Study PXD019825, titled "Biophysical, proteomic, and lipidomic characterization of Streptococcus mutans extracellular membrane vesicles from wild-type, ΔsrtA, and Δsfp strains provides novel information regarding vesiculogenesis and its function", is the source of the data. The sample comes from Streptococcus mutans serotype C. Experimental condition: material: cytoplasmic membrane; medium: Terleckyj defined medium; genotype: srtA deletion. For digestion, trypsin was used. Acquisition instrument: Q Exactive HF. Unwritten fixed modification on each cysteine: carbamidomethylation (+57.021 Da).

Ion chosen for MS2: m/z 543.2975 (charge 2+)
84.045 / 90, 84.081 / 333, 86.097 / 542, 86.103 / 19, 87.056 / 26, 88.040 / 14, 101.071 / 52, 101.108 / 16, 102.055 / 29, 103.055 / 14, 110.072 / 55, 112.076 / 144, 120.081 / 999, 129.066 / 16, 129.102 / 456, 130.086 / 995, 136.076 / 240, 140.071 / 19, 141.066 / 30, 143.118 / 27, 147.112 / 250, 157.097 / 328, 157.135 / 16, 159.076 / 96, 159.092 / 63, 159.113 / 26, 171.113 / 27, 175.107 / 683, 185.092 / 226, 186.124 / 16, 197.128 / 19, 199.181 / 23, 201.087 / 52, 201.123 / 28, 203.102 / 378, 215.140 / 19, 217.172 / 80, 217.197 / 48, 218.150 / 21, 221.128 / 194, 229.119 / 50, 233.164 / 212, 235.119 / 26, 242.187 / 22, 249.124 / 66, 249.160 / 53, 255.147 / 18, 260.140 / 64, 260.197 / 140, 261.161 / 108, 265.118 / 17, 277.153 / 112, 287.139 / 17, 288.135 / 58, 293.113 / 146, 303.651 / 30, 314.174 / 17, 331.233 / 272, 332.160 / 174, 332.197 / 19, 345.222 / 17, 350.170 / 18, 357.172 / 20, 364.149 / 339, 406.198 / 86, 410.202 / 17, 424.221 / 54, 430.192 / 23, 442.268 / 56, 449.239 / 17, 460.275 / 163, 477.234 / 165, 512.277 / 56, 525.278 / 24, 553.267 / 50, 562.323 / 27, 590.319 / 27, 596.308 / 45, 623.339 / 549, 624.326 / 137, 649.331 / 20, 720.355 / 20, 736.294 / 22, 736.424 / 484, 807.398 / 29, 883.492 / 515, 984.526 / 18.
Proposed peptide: TTFLYEALK
ID confidence: almost certain, 99%
Mass error: -0.0 ppm
Share of listed intensity explained: 82%
Protein's organism: Streptococcus mutans
Residues the ladder does not order: none
Fragment ions:
y1 +K: 147.112
y2 +L: 260.197
y3 +A: 331.233
y4 +E: 460.275
y5 +Y: 623.339
y6 +L: 736.424
y7 +F: 883.492
b2 +TT: 203.102
b3 +F: 350.170
y1-H2O: 129.102
y1-NH3: 130.086
y2-H2O: 242.187
y4-H2O: 442.268
b2-H2O: 185.092
b3-H2O: 332.160
a2: 175.107
internal-EA: 201.087
internal-TF-CO: 221.128
internal-FL-CO: 233.164
internal-TF: 249.124
internal-LY-CO: 249.160
internal-FL: 261.161
internal-YE-CO: 265.118
internal-LY: 277.153
internal-YE: 293.113
internal-YEA: 364.149
internal-LYE: 406.198
internal-FLY: 424.221
internal-LYEA: 477.234
internal-FLYE: 553.267
immonium E-H2O: 84.045
immonium K-NH3: 84.081
immonium L/I: 86.097
immonium K: 101.108
immonium E: 102.055
immonium F: 120.081
immonium Y: 136.076